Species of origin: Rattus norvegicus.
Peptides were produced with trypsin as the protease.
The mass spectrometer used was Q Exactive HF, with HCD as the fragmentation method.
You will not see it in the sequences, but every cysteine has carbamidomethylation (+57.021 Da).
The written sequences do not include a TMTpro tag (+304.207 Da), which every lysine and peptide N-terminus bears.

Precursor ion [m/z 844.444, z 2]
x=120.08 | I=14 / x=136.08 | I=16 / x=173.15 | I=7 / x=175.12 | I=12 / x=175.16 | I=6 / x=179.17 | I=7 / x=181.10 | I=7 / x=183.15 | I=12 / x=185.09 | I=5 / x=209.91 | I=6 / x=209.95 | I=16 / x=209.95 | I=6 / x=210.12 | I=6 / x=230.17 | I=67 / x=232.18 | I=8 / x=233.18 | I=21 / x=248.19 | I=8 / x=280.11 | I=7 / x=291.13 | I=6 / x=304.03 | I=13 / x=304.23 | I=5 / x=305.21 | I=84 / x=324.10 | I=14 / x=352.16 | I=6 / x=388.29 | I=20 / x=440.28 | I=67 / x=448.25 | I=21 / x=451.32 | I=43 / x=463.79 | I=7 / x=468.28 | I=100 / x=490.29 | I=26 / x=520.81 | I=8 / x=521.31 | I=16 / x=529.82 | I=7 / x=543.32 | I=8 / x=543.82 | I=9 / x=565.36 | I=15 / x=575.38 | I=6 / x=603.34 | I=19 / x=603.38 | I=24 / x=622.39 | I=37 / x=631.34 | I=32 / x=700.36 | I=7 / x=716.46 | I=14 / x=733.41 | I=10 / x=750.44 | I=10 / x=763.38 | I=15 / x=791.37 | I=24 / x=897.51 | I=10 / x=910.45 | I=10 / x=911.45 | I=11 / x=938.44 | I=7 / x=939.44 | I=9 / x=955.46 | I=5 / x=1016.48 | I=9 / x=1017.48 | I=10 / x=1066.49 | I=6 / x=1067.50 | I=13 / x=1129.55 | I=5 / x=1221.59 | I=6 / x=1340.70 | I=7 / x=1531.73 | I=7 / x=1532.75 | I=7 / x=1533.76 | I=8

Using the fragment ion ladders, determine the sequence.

The precursor ion (m/z 844.444, charge 2+) has a neutral mass of 1686.873 Da.

y series from the C-terminal end, starting value H2O + H+ (19.018):
y1 451.32: +432.30 = K(+304.21)
y2 565.36: +114.04 = N
y3 622.39: +57.03 = G
y4 750.44: +128.05 = Q
y5 897.51: +147.07 = F
Final y -> MH+: 790.37 = residues left unassigned

b series, N-terminal residue first, counted from a proton (1.007):
b1 468.28: +467.27 = Y with the terminal +304.21
b2 631.34: +163.06 = Y
b3 791.37: +160.03 = C(+57.02)
b4 938.44: +147.07 = F

Spectrum assigned to YYCFQGNK (calc. 1686.869 Da).

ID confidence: 0.99
Matched peaks:
120.08: imm. F
136.08: imm. Y
305.21: tag ion
324.10: internal YC
440.28: a1+
451.32: y1+
468.28: b1+
565.36: y2+
603.34: a2+
622.39: y3+
631.34: b2+
733.41: y4-NH3+
750.44: y4+
763.38: a3+
791.37: b3+
897.51: y5+
910.45: a4+
911.45: a4+ M+1
938.44: b4+